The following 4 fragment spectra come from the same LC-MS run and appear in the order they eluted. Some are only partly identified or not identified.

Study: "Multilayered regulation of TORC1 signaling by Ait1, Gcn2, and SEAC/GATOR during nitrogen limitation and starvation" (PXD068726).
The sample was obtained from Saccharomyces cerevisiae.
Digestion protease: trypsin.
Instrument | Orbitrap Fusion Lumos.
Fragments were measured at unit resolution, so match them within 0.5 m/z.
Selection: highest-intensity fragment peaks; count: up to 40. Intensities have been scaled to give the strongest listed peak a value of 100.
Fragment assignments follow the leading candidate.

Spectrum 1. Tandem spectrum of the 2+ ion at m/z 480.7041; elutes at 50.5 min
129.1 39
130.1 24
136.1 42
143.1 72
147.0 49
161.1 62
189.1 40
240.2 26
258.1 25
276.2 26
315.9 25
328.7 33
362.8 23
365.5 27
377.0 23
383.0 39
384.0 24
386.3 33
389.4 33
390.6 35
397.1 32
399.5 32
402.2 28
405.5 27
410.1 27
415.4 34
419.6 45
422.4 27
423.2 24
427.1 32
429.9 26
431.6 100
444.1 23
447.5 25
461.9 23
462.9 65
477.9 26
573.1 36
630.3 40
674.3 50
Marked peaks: y1 +K = 147.0, y2 +E = 276.2, y3 +I = 389.4, b2 +ST = 189.1, y1-H2O = 129.1, y2-H2O = 258.1, y5-H3PO4 = 573.1, y6-H3PO4 = 674.3, a2 = 161.1, precursor-H3PO4++ = 431.6
Proposed sequence: STTS[+79.9663]DIEK
Estimated confidence: moderate
Close rivals: STT[+79.9663]SDIEK (very weak)

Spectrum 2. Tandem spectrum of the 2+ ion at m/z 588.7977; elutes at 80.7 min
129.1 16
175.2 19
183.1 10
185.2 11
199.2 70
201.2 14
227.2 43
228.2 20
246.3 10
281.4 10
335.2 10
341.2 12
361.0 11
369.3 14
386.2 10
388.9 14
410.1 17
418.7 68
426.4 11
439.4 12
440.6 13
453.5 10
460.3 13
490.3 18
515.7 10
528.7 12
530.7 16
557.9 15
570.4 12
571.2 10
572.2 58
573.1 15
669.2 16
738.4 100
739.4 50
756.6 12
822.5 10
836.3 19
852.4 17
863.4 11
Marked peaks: y1 +R = 175.2, y5 = 572.2, y6 +S[+79.9663] = 739.4, y7 +P = 836.3, y7++ = 418.7, b2 +LL = 227.2, b3 +N = 341.2, y7-H3PO4 = 738.4, y8-H3PO4 = 852.4, a2 = 199.2, y5 13C = 573.1
Proposed sequence: LLNPS[+79.9663]PNSVR
Estimated confidence: strong

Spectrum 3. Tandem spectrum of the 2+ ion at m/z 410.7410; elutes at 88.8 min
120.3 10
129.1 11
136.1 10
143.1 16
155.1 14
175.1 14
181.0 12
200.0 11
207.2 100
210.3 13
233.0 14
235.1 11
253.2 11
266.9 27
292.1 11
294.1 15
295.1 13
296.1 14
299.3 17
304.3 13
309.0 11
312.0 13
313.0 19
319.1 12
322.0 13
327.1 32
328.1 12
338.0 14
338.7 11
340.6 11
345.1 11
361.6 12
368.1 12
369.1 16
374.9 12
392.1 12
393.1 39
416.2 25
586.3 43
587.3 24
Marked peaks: y1 +R = 175.1, y3 +GI = 345.1, y4 +A = 416.2, y6 +GL = 586.3, b2 +SF = 235.1, b3 +G = 292.1, y3-H2O = 327.1, a2 = 207.2, imm(F) = 120.3
Proposed sequence: SFGLAGIR
Estimated confidence: moderate

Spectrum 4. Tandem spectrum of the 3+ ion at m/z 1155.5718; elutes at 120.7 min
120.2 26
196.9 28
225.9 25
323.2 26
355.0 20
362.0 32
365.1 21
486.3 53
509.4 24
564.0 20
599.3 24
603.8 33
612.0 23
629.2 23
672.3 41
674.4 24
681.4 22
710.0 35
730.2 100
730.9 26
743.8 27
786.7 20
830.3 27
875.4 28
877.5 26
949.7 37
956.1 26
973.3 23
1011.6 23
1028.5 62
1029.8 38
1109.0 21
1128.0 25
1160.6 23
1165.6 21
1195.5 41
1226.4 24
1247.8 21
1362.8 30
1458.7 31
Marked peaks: y4 = 486.3, y12++ = 681.4, y13 +P = 1458.7, y13++ = 730.2, b6 = 672.3, b8 +SA = 830.3, b10++ +ES[+79.9663] = 564.0, b22++ = 1226.4, y10-NH3 = 1160.6, b10-H3PO4 = 1028.5, b12-H3PO4++ = 612.0
Proposed sequence: ERTATISAES[+79.9663]PPPLQYNAPPSYNDTVVPLTR
Estimated confidence: moderate
Close rivals: ERTATIS[+79.9663]AESPPPLQYNAPPSYNDTVVPLTR (very weak)